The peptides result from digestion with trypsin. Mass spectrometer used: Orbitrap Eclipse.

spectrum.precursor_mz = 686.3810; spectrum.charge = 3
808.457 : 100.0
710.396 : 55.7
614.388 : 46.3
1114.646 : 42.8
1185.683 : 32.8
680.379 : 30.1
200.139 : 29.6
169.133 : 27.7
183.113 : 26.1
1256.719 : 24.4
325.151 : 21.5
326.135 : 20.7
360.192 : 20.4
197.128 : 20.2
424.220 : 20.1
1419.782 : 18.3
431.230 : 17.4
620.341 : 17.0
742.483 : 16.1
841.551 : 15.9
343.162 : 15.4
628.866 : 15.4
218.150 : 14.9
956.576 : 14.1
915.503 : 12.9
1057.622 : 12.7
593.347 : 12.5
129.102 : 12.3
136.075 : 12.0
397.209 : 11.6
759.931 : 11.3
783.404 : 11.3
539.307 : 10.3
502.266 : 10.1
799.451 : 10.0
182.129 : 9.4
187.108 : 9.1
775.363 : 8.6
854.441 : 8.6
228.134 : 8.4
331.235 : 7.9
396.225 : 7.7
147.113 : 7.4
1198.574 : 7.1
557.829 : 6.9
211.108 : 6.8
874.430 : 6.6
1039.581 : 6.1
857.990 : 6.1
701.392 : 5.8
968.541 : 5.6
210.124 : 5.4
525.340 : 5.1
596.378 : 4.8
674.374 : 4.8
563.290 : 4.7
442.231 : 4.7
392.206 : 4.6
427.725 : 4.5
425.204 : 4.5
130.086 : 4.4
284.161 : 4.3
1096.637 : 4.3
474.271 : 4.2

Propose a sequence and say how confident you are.
* QVDVPVYAAGTDVKPSVIAK [0.99]

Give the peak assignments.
{"129.102": "y1-H2O", "130.086": "y1-NH3", "136.075": "imm(Y)", "147.113": "y1", "169.133": "internal VP-CO", "187.108": "internal SV", "197.128": "internal VP", "200.139": "a2", "210.124": "b2-H2O", "211.108": "b2-NH3", "218.150": "y2", "228.134": "b2", "284.161": "internal PSV", "325.151": "b3-H2O", "326.135": "b3-NH3", "331.235": "y3", "343.162": "b3", "360.192": "internal PVY", "424.220": "b4-H2O", "425.204": "b4-NH3", "431.230": "internal PVYA", "442.231": "b4", "502.266": "internal PVYAA", "557.829": "y11 2+", "593.347": "y12 2+", "596.378": "y6-H2O", "614.388": "y6", "620.341": "b6-H2O", "628.866": "y13 2+", "680.379": "p-H2O 3+", "701.392": "y14-H2O 2+", "710.396": "y14 2+", "742.483": "y7", "759.931": "y15 2+", "783.404": "b7-H2O", "799.451": "y16-H2O 2+", "808.457": "y16 2+", "841.551": "y8", "854.441": "b8-H2O", "857.990": "y17 2+", "915.503": "y18 2+", "956.576": "y9", "1057.622": "y10", "1096.637": "y11-H2O", "1114.646": "y11", "1185.683": "y12", "1198.574": "b12-H2O", "1256.719": "y13", "1419.782": "y14"}

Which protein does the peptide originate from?
signal-recognition-particle GTPase (KIW84_031312, A0A9D4XQV9, Pisum sativum), residues 224 to 243 (not unique: other genes encoding it, 2).

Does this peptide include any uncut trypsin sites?
No site was missed.

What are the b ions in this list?
b2, b3 and b4.